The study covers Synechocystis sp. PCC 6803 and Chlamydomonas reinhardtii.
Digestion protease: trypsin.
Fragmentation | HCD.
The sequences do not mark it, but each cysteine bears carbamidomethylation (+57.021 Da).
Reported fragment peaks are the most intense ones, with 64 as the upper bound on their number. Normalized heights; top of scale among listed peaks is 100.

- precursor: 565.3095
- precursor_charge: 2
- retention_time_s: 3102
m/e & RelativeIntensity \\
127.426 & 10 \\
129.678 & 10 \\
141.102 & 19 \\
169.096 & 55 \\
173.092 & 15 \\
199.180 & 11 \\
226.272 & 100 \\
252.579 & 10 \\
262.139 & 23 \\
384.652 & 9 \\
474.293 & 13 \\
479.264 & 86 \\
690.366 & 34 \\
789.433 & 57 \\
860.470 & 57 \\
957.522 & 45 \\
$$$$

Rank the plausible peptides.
{"ATPAVSEIVDK": "99%"}

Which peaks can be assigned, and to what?
262.14 y2
474.29 y4
690.37 y6
789.43 y7
860.47 y8
957.52 y9
479.26 y9^2
173.09 b2
141.10 internal-PA-28
169.10 internal-PA

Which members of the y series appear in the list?
y2, y4, y6, y7, y8 and y9.

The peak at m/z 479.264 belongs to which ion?
The identity of the m/z 479.264 peak is y9^2: the last 9 residues (PAVSEIVDK), charge 2+.

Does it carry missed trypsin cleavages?
Zero missed sites.

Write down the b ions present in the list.
b2.